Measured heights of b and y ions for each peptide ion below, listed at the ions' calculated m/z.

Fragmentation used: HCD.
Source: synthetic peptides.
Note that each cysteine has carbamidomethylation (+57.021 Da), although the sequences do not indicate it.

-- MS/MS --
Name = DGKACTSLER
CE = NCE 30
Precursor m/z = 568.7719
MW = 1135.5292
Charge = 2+
n, m/z, Relative intensity, Annotation
1, 175.119, 27.00, y1
2, 301.151, 11.29, b3
3, 304.162, 2.80, y2
4, 372.188, 31.86, b4
5, 417.246, 2.30, y3
6, 482.748, 37.45, y8++
7, 504.278, 16.28, y4
8, 511.258, 73.00, y9++
9, 532.218, 6.67, b5
10, 605.325, 30.35, y5
11, 765.356, 75.54, y6
12, 836.393, 100.00, y7
13, 962.425, 2.32, b9

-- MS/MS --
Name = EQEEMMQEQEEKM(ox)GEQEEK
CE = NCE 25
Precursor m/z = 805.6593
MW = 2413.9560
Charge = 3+
n, m/z, Relative intensity, Annotation
1, 258.108, 14.01, b2
2, 276.155, 2.74, y2
3, 497.729, 2.87, y8++
4, 533.257, 2.43, y4
5, 626.772, 9.03, y10++
6, 690.801, 4.68, y11++
7, 719.321, 7.79, y6
8, 755.322, 28.78, y12++
9, 819.352, 56.59, y13++
10, 884.872, 100.00, y14++
11, 941.861, 8.59, b15++
12, 950.392, 92.72, y15++
13, 1005.890, 12.51, b16++
14, 1014.913, 64.21, y16++
15, 1079.435, 92.38, y17++

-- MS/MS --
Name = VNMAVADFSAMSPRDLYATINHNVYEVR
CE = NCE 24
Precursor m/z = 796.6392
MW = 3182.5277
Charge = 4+
n, m/z, Relative intensity, Annotation
1, 175.119, 1.26, y1
2, 214.119, 11.02, b2
3, 274.187, 1.41, y2
4, 345.159, 4.27, b3
5, 416.196, 5.71, b4
6, 515.265, 2.41, b5
7, 515.757, 0.43, y8++
8, 586.302, 0.49, b6
9, 658.341, 0.76, y11++
10, 665.362, 0.55, y5
11, 726.697, 0.71, y18+++
12, 739.873, 1.71, y12++
13, 779.387, 3.81, y20+++
14, 779.405, 3.81, y6
15, 796.415, 100.00, y13++
16, 828.409, 2.15, y21+++
17, 866.752, 3.80, y22+++
18, 890.431, 17.21, y23+++
19, 916.464, 0.72, y7
20, 923.454, 11.23, y24+++
21, 947.133, 8.69, y25+++
22, 980.505, 0.92, y16++
23, 990.813, 6.99, y26+++
24, 1028.827, 1.17, y27+++

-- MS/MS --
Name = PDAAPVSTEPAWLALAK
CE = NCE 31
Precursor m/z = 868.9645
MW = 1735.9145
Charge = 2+
n, m/z, Relative intensity, Annotation
1, 147.113, 4.13, y1
2, 213.087, 28.71, b2
3, 218.150, 6.55, y2
4, 284.124, 100.00, b3
5, 331.234, 5.86, y3
6, 355.161, 66.75, b4
7, 402.271, 7.99, y4
8, 452.214, 8.81, b5
9, 515.355, 5.64, y5
10, 551.282, 7.24, b6
11, 638.314, 3.52, b7
12, 691.888, 12.48, y13++
13, 701.434, 4.21, y6
14, 727.406, 2.46, y14++
15, 739.362, 1.28, b8
16, 772.472, 0.68, y7
17, 868.405, 5.70, b9
18, 998.567, 5.11, y9
19, 1036.495, 2.14, b11
20, 1099.615, 6.81, y10
21, 1186.647, 18.18, y11
22, 1222.574, 1.58, b12
23, 1285.715, 4.62, y12
24, 1335.658, 0.50, b13
25, 1382.768, 42.14, y13
26, 1406.695, 0.73, b14
27, 1453.805, 2.23, y14
28, 1524.842, 1.04, y15

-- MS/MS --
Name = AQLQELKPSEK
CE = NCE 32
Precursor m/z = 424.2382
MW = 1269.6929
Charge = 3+
n, m/z, Relative intensity, Annotation
1, 147.113, 30.32, y1
2, 200.103, 37.06, b2
3, 230.624, 4.45, y4++
4, 276.155, 4.91, y2
5, 294.671, 3.93, y5++
6, 313.187, 6.84, b3
7, 351.213, 4.42, y6++
8, 363.187, 8.41, y3
9, 460.240, 100.00, y4
10, 479.764, 17.99, y8++
11, 536.306, 33.76, y9++
12, 588.335, 24.32, y5
13, 701.419, 21.94, y6
14, 830.462, 43.38, y7
15, 958.520, 7.92, y8

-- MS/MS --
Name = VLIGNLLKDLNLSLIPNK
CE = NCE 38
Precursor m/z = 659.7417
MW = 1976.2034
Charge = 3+
n, m/z, Relative intensity, Annotation
1, 147.113, 4.82, y1
2, 213.160, 35.30, b2
3, 261.156, 14.62, y2
4, 358.208, 100.00, y3
5, 471.293, 8.73, y4
6, 610.392, 2.02, b6
7, 671.409, 11.13, y6
8, 826.491, 3.32, y15++
9, 883.033, 2.29, y16++
10, 898.536, 5.41, y8
11, 966.598, 4.90, b9
12, 1011.620, 4.59, y9
13, 1079.682, 1.54, b10
14, 1126.647, 2.04, y10
15, 1193.725, 1.42, b11
16, 1254.742, 2.50, y11
17, 1367.826, 2.05, y12

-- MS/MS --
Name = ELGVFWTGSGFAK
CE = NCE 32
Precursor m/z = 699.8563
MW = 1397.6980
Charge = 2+
n, m/z, Relative intensity, Annotation
1, 147.113, 15.65, y1
2, 218.150, 8.02, y2
3, 243.134, 12.42, b2
4, 300.155, 31.37, b3
5, 365.218, 5.96, y3
6, 399.224, 7.40, b4
7, 422.240, 8.95, y4
8, 427.214, 1.27, y8++
9, 509.272, 6.79, y5
10, 566.293, 31.54, y6
11, 667.341, 63.43, y7
12, 732.372, 1.37, b6
13, 853.420, 67.97, y8
14, 1000.489, 100.00, y9
15, 1099.557, 6.06, y10
16, 1156.579, 32.30, y11

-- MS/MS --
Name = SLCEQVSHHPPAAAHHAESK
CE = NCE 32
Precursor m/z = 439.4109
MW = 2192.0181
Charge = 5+
n, m/z, Relative intensity, Annotation
1, 147.113, 17.85, y1
2, 201.123, 17.05, b2
3, 234.145, 56.25, y2
4, 286.145, 23.54, y5++
5, 340.174, 6.51, y10+++
6, 354.675, 10.36, y6++
7, 361.154, 9.37, b3
8, 363.187, 5.56, y3
9, 372.525, 26.32, y11+++
10, 425.712, 6.60, y8++
11, 434.225, 29.93, y4
12, 461.230, 17.57, y9++
13, 492.908, 11.65, y14+++
14, 509.757, 50.54, y10++
15, 525.931, 5.72, y15+++
16, 558.283, 100.00, y11++
17, 571.283, 31.59, y5
18, 626.813, 12.90, y12++
19, 695.342, 5.17, y13++
20, 708.342, 7.73, y6
21, 850.417, 7.22, y8
22, 921.454, 13.20, y9
23, 1018.506, 17.58, y10
24, 1115.559, 10.28, y11

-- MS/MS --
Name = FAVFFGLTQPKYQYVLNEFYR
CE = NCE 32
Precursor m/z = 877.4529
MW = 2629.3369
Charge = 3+
n, m/z, Relative intensity, Annotation
1, 175.119, 15.10, y1
2, 219.113, 100.00, b2
3, 318.181, 45.41, b3
4, 338.182, 3.15, y2
5, 465.250, 9.21, b4
6, 485.251, 13.06, y3
7, 614.293, 5.84, y4
8, 728.336, 24.57, y5
9, 761.888, 6.60, y11++
10, 782.424, 4.48, b7
11, 810.414, 40.65, y12++
12, 841.420, 31.96, y6
13, 845.935, 9.31, b14++
14, 924.968, 6.49, y14++
15, 940.489, 20.30, y7
16, 981.510, 5.07, y15++
17, 1010.020, 33.67, y16++
18, 1083.555, 33.62, y17++
19, 1103.552, 26.73, y8
20, 1157.089, 28.22, y18++
21, 1206.623, 8.14, y19++
22, 1231.611, 20.06, y9
23, 1394.674, 25.81, y10
24, 1619.822, 53.17, y12
25, 1747.880, 3.71, y13

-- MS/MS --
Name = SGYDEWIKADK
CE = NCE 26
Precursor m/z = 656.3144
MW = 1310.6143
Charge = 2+
n, m/z, Relative intensity, Annotation
1, 145.061, 22.02, b2
2, 147.113, 73.34, y1
3, 262.140, 56.64, y2
4, 308.124, 38.67, b3
5, 333.177, 90.58, y3
6, 423.151, 68.85, b4
7, 461.272, 100.00, y4
8, 502.756, 11.47, y8++
9, 552.194, 32.32, b5
10, 574.356, 62.11, y5
11, 584.288, 14.31, y9++
12, 738.273, 21.83, b6
13, 760.435, 61.18, y6
14, 851.357, 18.23, b7
15, 889.478, 44.87, y7
16, 1004.505, 47.02, y8
17, 1165.516, 9.65, b10

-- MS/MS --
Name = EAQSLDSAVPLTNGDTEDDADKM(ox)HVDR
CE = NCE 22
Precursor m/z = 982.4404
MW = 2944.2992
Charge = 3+
n, m/z, Relative intensity, Annotation
1, 175.119, 13.40, y1
2, 329.146, 17.58, b3
3, 401.205, 10.85, y6++
4, 416.178, 20.23, b4
5, 494.237, 8.09, y8++
6, 529.262, 24.90, b5
7, 551.751, 7.37, y9++
8, 644.289, 20.28, b6
9, 731.321, 8.73, b7
10, 802.358, 21.23, b8
11, 810.334, 13.45, y14++
12, 901.426, 50.83, b9
13, 916.431, 20.84, y7
14, 974.421, 27.15, y17++
15, 1022.947, 100.00, y18++
16, 1072.482, 22.41, y19++
17, 1209.030, 16.21, y22++
18, 1210.524, 46.07, b23++
19, 1309.088, 9.40, y24++